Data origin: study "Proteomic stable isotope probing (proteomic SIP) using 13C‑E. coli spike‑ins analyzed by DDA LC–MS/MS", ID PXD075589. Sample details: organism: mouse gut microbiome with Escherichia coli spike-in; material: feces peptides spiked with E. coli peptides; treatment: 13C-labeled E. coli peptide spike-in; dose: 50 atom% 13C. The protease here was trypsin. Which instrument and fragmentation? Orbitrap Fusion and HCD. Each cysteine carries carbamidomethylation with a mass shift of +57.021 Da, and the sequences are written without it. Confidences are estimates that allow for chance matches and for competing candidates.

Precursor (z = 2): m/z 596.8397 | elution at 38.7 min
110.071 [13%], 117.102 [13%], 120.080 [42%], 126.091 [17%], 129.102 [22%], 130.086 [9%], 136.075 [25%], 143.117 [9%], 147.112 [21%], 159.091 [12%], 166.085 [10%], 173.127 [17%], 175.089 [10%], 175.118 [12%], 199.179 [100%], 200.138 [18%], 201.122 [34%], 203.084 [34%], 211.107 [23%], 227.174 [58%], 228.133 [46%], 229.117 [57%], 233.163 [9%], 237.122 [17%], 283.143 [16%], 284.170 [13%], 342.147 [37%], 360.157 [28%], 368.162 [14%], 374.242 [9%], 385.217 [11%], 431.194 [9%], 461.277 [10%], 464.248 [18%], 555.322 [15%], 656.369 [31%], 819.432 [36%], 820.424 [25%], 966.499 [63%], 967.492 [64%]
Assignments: 147.112: y1 +K; 284.170: y2 +H; 385.217: y3 +T; 555.322: y5 +GL; 656.369: y6 +T; 819.432: y7 +Y; 966.499: y8 +F; 227.174: b2 +IL; 374.242: b3 +F; 129.102: y1-18; 130.086: y1-17; 199.179: a2; 110.071: immonium H; 120.080: immonium F; 136.075: immonium Y
Ranking:
- ILFYTGLTHK - 99%
Elemental formula: C58H89N13O14
Intensity explained: 45%
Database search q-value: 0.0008
Precursor neutral mass: 1191.665 Da
Order not shown by the fragments: G6-L7